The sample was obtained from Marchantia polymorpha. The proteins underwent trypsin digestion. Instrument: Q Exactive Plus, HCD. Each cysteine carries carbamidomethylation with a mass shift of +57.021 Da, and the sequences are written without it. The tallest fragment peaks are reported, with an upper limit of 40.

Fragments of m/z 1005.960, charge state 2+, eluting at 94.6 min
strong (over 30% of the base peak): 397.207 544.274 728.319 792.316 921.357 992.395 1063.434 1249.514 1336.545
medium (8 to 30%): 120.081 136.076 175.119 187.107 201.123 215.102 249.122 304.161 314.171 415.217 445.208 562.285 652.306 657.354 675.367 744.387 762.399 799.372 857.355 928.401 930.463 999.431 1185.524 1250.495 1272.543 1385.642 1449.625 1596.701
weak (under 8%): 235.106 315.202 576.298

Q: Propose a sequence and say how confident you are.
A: DVVTFLSWAAEPEM[Oxidation]DER
How sure: high

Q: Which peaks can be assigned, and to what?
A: 792.316 [y6] | 992.395 [y8] | 1063.434 [y9] | 1336.545 [y11] | 544.274 [b5-H2O] | 728.319 [y6-CH4SO] | 397.207 [b4-H2O] | 921.357 [y7] | 1249.514 [y10] | 215.102 [b2] | 1449.625 [y12] | 1272.543 [y11-CH4SO] | 304.161 [y2] | 999.431 [y9-CH4SO] | 928.401 [y8-CH4SO] | 415.217 [b4] | 175.119 [y1] | 744.387 [b7-H2O] | 762.399 [b7] | 201.123 [int VT] | 675.367 [b6] | 314.171 [b3] | 249.122 [int TF] | 1596.701 [y13] | 120.081 [immonium F] | 187.107 [a2] | 857.355 [y7-CH4SO] | 930.463 [b8-H2O] | 562.285 [b5] | 657.354 [b6-H2O]

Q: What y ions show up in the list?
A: y1, y2, y6, y7, y8, y9, y10, y11, y12 and y13.

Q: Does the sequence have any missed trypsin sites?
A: None were missed.